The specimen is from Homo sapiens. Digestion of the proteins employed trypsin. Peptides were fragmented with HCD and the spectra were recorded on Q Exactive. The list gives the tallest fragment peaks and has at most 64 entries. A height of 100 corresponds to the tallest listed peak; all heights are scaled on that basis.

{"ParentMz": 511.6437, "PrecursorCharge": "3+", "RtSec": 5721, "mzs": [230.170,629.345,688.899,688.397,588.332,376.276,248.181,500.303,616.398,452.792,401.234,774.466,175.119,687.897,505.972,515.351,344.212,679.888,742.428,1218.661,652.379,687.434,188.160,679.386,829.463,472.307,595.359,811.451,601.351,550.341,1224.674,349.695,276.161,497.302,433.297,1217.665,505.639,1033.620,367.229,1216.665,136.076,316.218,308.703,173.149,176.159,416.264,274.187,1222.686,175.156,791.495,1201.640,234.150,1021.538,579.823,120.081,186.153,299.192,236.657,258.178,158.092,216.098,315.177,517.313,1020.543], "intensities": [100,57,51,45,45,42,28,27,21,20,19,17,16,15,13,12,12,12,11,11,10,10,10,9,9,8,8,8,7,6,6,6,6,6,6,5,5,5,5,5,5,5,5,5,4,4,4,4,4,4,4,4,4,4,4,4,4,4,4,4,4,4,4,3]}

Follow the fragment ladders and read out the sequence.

The precursor, m/z 511.6437 with charge state 3+, has neutral mass 1531.909 Da.

For the y series, read from the C-terminus and start from water plus a proton (19.018):
y1 376.276: +357.258 = K(+229.16)
y 791.495: +415.219 = a gap (residues unknown)
y 1033.620: +242.125 = a gap that fits E + L/I (order open)
Subtracting the last y ion from MH+: 499.30 = a gap that fits N + R, after taking off the terminal +229.16 (order open)

b ions read from the N-terminal end; the starting point is a proton (1.007):
b1 344.212: +343.205 = N with the terminal +229.16
b2 401.234: +57.022 = G
b3 500.303: +99.069 = V
b4 629.345: +129.042 = E
b5 742.428: +113.083 = L/I
b6 829.463: +87.035 = S

Joining the ladders at b 829.463 and y 376.276: 328.18 = a gap (residues unknown)

Putting the steps together: [TMT6plex]-NGVELS{328.18}K[TMT6plex]. This is not a full sequence. Leu and Ile weigh the same, so both are written L.

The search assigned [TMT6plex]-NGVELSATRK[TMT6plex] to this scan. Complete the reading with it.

The gap of 328.18 is ATR, calculated 328.186.
Its calculated mass is 1531.909 Da, and the precursor gives 1531.909.

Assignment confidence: 99%
Fragment matches: 230.170 intact tag, 258.178 y2-NH3²⁺, 308.703 y3-NH3²⁺, 316.218 a1, 344.212 b1, 376.276 y1, 401.234 b2, 452.792 y6²⁺, 472.307 a3, 500.303 b3, 505.639 p-H2O³⁺, 505.972 p-NH3³⁺, 515.351 y2-NH3, 517.313 y7²⁺, 595.359 y9²⁺, 601.351 a4, 616.398 y3-NH3, 629.345 b4, 687.434 y4-NH3, 742.428 b5, 774.466 y5-NH3, 791.495 y5, 811.451 b6-H2O, 829.463 b6, 1033.620 y7